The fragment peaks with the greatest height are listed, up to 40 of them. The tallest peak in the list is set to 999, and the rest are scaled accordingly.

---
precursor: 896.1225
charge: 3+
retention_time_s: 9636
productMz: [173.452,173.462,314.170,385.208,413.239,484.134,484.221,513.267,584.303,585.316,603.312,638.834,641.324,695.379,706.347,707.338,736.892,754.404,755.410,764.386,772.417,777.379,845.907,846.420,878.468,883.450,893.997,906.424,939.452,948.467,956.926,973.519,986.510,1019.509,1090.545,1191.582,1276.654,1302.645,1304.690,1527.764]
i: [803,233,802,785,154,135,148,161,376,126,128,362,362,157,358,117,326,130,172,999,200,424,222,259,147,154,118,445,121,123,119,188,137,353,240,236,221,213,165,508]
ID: [+27.9949]-TALAQAGIELYPGASGNADEAVDALLK
Estimated probability: 40%
Could also be: none close
Precursor neutral mass: 2685.346 Da
Peak labels: 314.170 is b3, 385.208 is b4, 413.239 is internal GIEL, 513.267 is b5, 584.303 is b6, 641.324 is b7, 754.404 is b8, 764.386 is y16 2+, 883.450 is b9, 973.519 is y9, 1302.645 is y13, 1527.764 is y16

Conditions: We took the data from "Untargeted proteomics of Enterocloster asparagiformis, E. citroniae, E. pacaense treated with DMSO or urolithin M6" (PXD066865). Sample details: material: cell lysate; treatment: vehicle (DMSO); time: 4 h. The digestion used trypsin. Note that the instrument was Orbitrap Fusion.